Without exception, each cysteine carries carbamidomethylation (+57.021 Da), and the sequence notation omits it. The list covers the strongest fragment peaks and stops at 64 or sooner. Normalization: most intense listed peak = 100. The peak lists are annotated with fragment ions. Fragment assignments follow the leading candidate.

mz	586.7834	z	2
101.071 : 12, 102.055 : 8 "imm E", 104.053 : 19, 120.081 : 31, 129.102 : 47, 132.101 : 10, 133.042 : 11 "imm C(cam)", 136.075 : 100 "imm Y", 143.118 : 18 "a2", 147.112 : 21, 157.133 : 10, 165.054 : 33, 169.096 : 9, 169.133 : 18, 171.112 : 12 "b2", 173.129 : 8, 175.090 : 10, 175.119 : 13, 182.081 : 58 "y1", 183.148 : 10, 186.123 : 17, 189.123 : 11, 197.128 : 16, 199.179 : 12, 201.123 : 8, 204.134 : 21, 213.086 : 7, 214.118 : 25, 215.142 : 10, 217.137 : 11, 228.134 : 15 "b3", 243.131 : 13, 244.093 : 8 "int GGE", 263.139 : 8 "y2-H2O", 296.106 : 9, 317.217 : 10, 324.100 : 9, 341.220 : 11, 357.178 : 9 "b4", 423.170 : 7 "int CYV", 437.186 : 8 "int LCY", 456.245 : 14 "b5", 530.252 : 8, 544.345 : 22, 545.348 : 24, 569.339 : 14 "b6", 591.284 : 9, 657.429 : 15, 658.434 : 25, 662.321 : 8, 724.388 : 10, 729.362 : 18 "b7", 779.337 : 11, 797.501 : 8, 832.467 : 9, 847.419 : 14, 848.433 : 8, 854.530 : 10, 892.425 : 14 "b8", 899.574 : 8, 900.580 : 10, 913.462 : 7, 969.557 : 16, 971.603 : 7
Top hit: IGGEVLCYVY (prob. 90%)
Calculated mass: 1171.5583 Da | Mass error: -5.2 ppm | Matched intensity: 32% | Bond coverage: 8 of 9 | Residues whose order the peaks leave open: I1-G2

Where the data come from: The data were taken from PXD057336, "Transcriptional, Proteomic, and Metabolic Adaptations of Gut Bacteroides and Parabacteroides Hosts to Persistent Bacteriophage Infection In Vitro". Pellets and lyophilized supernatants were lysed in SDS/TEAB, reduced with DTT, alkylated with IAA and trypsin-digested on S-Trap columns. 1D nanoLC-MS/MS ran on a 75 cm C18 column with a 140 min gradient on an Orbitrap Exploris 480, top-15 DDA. Digest: trypsin. Setup: Orbitrap Exploris 480, HCD.